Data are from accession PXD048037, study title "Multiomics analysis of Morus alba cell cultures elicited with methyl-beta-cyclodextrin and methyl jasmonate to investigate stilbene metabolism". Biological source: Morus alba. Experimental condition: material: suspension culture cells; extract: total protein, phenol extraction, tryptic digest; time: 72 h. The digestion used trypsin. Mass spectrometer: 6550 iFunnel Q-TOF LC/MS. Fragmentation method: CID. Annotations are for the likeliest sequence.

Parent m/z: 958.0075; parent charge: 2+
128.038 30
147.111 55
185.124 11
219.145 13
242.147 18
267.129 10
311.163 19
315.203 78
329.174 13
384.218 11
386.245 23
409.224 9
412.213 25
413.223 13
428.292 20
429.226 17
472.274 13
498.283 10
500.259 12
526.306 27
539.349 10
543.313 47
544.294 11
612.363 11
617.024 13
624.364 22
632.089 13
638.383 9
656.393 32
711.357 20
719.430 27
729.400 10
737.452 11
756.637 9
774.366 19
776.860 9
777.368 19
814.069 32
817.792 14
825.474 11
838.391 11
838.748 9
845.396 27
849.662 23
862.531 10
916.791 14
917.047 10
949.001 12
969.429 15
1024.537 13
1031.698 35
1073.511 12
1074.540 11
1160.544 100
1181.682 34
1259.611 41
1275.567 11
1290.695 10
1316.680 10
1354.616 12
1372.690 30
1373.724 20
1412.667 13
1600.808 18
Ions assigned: no ion series assigned
Match: none found
Neutral mass: 1914.000 Da